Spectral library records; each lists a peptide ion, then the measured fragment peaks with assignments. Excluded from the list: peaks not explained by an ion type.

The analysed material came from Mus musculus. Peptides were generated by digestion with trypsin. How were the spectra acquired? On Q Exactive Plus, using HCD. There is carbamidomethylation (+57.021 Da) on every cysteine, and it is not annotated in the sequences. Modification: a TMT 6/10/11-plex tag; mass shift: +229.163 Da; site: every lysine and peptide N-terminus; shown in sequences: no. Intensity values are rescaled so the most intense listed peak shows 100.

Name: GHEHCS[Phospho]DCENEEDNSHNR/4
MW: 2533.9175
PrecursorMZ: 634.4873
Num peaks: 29
102.055 100 imm. E
110.072 98 imm. H
133.043 29 imm. C(cam)
175.119 43 y1
213.614 27 y3(2+)
257.129 32 y4(2+)
289.161 58 y2
314.150 24 y5(2+)
345.680 53 b4(2+)
371.663 21 y6(2+)
424.252 40 b2
425.694 29 b5(2+)
426.222 56 y3
513.253 71 y4
517.719 56 b7-98(2+)
553.295 72 b3
566.707 35 b7(2+)
597.736 21 b8-98(2+)
627.296 69 y5
646.720 25 b8(2+)
662.253 30 b9-98(2+)
690.350 45 b4
711.246 44 b9(2+)
719.278 34 b10-98(2+)
725.301 21 y6-17
742.323 96 y6
768.262 31 b10(2+)
783.797 22 b11-98(2+)
871.363 46 y7
Match confidence: 99%

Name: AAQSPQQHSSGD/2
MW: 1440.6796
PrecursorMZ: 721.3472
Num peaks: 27
101.071 10 imm. Q
110.072 100 imm. H
225.098 22 int HS
226.119 11 int PQ
230.170 19 intact tag
301.207 14 b1
354.177 9 int PQQ
372.243 12 b2
484.178 10 y5-18
500.302 28 b3
502.188 37 y5
530.774 7 b8-17(2+)
539.286 38 b8(2+)
573.796 18 b9-18(2+)
582.802 38 b9(2+)
587.335 69 b4
613.225 9 y6-17
617.310 15 b10-18(2+)
626.317 8 b10(2+)
645.823 7 b11-18(2+)
654.830 8 b11(2+)
712.341 29 prec-18(2+)
784.457 11 a6
812.446 40 b6
855.359 7 y8
912.510 13 a7
940.506 68 b7
Match confidence: 99%

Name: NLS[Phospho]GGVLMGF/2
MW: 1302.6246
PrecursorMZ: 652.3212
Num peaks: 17
104.053 58 imm. M
120.081 60 imm. F
166.087 61 y1
189.070 24 int MG
223.108 75 y2
230.170 10 intact tag
344.216 6 b1
354.148 9 y3
457.297 11 b2
526.319 13 b3-98
640.360 42 b5-98
738.333 40 b5
739.437 83 b6-98
809.413 31 a6
837.411 100 b6
852.518 71 b7-98
950.488 32 b7
Match confidence: 99%

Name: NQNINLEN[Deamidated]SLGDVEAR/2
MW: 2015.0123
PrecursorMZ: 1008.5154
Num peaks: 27
175.119 25 y1
230.170 36 intact tag
246.156 44 y2
344.213 20 b1
444.278 5 a2
472.272 15 b2
474.267 51 y4
586.315 25 b3
646.314 5 y6
671.406 11 a4
699.399 21 b4
759.401 5 y7
813.441 18 b5
846.431 100 y8
926.534 12 b6
943.448 5 y9-18
944.433 5 y9-17
961.459 22 y9
999.507 13 prec-18(2+)
1000.002 35 prec-17(2+)
1055.569 19 b7
1090.504 7 y10
1153.564 7 b8-17
1170.595 47 b8
1203.586 5 y11
1317.632 9 y12
1542.758 10 b12
Match confidence: 99%